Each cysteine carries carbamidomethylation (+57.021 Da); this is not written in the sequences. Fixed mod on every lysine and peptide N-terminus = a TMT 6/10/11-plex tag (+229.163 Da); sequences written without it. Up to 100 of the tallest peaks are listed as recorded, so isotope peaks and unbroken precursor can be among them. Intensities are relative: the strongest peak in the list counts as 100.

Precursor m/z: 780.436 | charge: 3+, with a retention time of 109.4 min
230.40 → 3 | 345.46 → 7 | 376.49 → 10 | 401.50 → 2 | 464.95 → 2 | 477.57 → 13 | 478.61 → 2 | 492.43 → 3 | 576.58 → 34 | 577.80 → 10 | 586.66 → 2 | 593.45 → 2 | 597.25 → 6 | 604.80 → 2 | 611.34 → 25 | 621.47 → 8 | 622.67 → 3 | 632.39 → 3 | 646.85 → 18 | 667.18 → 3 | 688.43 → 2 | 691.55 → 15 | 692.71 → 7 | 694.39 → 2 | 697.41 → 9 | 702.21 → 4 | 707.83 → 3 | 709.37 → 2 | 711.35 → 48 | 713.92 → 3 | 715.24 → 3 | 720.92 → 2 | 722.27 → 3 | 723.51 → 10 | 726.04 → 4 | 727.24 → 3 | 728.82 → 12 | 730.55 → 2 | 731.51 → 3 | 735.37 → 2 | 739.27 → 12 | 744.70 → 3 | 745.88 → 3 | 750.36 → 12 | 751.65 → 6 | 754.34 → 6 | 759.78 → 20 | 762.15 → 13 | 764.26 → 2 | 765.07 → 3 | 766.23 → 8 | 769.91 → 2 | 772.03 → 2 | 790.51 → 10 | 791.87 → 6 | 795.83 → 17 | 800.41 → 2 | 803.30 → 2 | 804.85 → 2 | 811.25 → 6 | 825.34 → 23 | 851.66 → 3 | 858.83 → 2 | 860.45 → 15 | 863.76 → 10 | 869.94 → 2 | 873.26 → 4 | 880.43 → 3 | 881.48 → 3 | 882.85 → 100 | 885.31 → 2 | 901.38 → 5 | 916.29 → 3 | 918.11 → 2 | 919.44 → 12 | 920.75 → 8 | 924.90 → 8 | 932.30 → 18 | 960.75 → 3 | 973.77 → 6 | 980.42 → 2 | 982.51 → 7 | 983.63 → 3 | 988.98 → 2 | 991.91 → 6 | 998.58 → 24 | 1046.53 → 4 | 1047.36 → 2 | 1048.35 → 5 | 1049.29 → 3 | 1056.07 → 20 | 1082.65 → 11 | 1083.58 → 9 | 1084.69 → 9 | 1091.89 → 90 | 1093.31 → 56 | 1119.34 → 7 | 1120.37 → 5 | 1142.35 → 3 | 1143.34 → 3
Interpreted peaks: y(1) 376.49, y(2) 477.57, y(3) 576.58, y(4) 691.55, y(5) 790.51, y(6) 919.44, y(9)²⁺ 739.27, y(10)²⁺ 795.83, y(11)²⁺ 860.45, y(12)²⁺ 924.90, b(1) 345.46, b(2) 492.43, b(3) 621.47, b(4) 750.36, b(5) 863.76, b(7)²⁺ 646.85, b(8)²⁺ 711.35, b(10)²⁺ 825.34, b(11)²⁺ 882.85, b(12)²⁺ 932.30, a(3) 593.45, y(2) M+1 478.61, b(3) M+1 622.67, y(4) M+1 692.71
Likeliest peptide: DFEELKAEEVDVTK
Confidence: 99%
Mods: only the fixed ones
Backbone bonds with an ion: 12 of 13
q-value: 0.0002
Taxon: Homo sapiens
Measured neutral mass: 2338.286 Da

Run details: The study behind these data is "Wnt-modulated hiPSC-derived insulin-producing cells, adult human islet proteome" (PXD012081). Organism: Homo sapiens. Proteins were digested with trypsin. Spectra from Orbitrap Fusion, fragmentation method CID. Fragments were measured at unit resolution, so match them within 0.5 m/z.